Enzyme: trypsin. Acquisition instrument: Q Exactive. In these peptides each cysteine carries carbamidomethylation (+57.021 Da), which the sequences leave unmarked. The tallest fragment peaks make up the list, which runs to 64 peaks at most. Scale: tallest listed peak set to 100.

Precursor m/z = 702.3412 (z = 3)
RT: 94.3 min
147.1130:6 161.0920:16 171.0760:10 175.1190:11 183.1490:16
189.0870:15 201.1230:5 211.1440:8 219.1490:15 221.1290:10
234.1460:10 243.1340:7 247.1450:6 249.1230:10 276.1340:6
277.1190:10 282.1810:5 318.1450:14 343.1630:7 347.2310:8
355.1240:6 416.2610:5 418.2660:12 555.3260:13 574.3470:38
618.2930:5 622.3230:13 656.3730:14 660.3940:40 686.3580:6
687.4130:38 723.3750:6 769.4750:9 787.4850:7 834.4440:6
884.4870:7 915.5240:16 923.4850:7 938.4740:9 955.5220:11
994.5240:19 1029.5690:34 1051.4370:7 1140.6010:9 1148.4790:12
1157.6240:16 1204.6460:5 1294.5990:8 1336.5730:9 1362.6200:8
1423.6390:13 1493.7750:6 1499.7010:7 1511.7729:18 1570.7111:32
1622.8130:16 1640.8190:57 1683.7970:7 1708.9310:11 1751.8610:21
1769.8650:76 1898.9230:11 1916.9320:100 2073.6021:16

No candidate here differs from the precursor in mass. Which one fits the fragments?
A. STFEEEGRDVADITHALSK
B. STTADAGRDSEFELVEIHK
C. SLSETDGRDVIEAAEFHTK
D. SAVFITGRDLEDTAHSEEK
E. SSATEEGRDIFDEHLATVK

Candidate A, STFEEEGRDVADITHALSK. The matched b and y ions number 15 for A, 3 for B, 2 for C, 1 for D and 3 for E.

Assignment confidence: confident
Ion assignments:
- y1, 147.1130
- a2, 161.0920
- b2-H2O, 171.0760
- b2, 189.0870
- y4-NH3²⁺, 201.1230
- int TF-CO, 221.1290
- y2, 234.1460
- int TF, 249.1230
- int FE, 277.1190
- b3-H2O, 318.1450
- y3, 347.2310
- y4, 418.2660
- y5, 555.3260
- y6, 656.3730
- y8, 884.4870
- y9, 955.5220
- b9, 1051.4370
- b12, 1336.5730
- y14-H2O, 1493.7750
- y14, 1511.7729
- y15-H2O, 1622.8130
- y15, 1640.8190
- y16-H2O, 1751.8610
- y16, 1769.8650
- y17-H2O, 1898.9230
- y17, 1916.9320
Probable co-eluting peptide: VFQNEVLGTLQR, 2+, precursor 702.39. Ions: y1 175.1190, b2 247.1450, y3 416.2610, b5 618.2930, y6 687.4130, y8 915.5240, y9 1029.5690, y10 1157.6240